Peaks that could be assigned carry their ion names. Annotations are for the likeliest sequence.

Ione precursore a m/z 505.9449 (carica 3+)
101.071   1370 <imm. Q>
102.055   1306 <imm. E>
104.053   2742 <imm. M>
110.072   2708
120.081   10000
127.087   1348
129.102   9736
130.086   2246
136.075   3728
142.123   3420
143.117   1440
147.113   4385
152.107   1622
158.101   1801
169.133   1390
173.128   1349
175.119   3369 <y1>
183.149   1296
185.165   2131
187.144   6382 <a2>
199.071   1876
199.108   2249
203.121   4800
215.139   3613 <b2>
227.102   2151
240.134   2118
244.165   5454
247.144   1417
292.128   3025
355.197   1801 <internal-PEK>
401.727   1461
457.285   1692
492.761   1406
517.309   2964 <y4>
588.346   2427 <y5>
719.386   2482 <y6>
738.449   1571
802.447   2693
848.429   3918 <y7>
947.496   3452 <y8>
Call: LTPEKVEMATLQR
ID confidence: 0.99
Mods: none; Formula: C65H114N18O21S; Calculated mass: 1514.8127 Da; Precursor mass error: +0.1 ppm; Bond coverage: 7 of 12; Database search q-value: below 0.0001

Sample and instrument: The biological source of the sample is Drosophila melanogaster. The peptides come from proteins digested with trypsin. MS/MS on Q Exactive, fragmentation by HCD.